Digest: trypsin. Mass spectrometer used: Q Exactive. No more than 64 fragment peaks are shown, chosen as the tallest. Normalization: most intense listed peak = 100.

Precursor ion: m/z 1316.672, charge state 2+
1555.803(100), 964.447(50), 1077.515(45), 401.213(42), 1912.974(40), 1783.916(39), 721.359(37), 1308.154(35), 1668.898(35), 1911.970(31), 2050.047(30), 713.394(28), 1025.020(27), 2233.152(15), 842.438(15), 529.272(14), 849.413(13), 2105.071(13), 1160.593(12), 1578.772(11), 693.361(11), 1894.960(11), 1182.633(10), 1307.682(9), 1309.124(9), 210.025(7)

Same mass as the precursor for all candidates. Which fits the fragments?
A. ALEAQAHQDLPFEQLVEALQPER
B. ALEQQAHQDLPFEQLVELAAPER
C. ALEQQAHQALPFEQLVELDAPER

A, i.e. ALEAQAHQDLPFEQLVEALQPER. The b and y ions that match come to 15 for A, 1 for B and 1 for C.

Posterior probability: 0.99
Peak annotations: [(401.21, "y3"), (529.27, "y4"), (693.36, "a7"), (713.39, "y6"), (721.36, "b7"), (842.44, "y7"), (849.41, "b8"), (964.45, "b9"), (1025.02, "y17^2+"), (1077.52, "b10"), (1182.63, "y10"), (1307.68, "precursor-18^2+"), (1308.15, "precursor-17^2+"), (1555.80, "y13"), (1578.77, "b14"), (1668.90, "y14"), (1783.92, "y15"), (1894.96, "y16-17"), (1911.97, "y16"), (1912.97, "y16 isotope")]